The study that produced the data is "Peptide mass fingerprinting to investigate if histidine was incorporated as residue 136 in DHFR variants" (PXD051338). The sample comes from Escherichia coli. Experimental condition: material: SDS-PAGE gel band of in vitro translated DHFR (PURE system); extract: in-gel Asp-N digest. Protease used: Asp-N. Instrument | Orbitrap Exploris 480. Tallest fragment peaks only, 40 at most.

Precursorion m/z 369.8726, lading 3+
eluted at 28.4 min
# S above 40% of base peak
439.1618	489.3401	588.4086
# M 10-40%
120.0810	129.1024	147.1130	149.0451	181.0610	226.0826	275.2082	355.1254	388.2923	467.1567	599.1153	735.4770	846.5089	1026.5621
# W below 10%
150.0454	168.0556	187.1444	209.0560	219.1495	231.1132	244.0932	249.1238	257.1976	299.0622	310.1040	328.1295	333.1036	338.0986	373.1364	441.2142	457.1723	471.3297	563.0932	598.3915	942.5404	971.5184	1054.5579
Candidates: {"ENEFVTIKK": "favoured, 65%", "ENEFVTLKK": "outside chance, 30%"}
The sequence fits with Ile and with Leu.
Precursor neutral mass: 1106.596 Da
Ion assignments, assuming the first: 120.0810 (immonium F), 129.1024 (y1-H2O), 147.1130 (y1), 226.0826 (b2-H2O), 244.0932 (b2), 257.1976 (y2-H2O), 275.2082 (y2), 355.1254 (b3-H2O), 373.1364 (b3), 388.2923 (y3), 471.3297 (y4-H2O), 489.3401 (y4), 588.4086 (y5), 735.4770 (y6), 846.5089 (y7-H2O)